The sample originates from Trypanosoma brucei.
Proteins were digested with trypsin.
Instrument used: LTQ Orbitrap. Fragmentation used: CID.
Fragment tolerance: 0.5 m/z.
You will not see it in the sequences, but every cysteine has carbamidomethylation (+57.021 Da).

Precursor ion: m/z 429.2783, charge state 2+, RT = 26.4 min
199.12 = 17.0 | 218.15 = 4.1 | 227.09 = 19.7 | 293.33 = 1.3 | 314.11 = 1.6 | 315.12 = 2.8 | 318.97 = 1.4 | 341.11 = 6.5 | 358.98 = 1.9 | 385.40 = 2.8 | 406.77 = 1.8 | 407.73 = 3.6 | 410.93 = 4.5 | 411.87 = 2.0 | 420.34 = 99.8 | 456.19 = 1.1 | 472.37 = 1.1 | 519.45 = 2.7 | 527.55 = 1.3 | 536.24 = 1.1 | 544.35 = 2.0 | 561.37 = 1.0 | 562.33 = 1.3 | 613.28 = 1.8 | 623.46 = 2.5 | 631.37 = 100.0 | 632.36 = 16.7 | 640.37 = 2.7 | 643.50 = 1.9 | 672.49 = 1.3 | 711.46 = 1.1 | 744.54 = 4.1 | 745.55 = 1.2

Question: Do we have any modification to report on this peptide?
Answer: No, none.

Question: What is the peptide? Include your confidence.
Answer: LLSNVLAK (prob. 99%)

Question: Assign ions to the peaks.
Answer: a2 = 199.12 | y2 = 218.15 | b2 = 227.09 | precursor-H2O++ = 420.34 | b6-NH3 = 623.46 | y6 = 631.37 | y6 isotope = 632.36 | b6 = 640.37 | y7 = 744.54 | y7 isotope = 745.55

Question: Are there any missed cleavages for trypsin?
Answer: The peptide contains none.

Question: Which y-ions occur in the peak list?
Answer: y2, y6 and y7.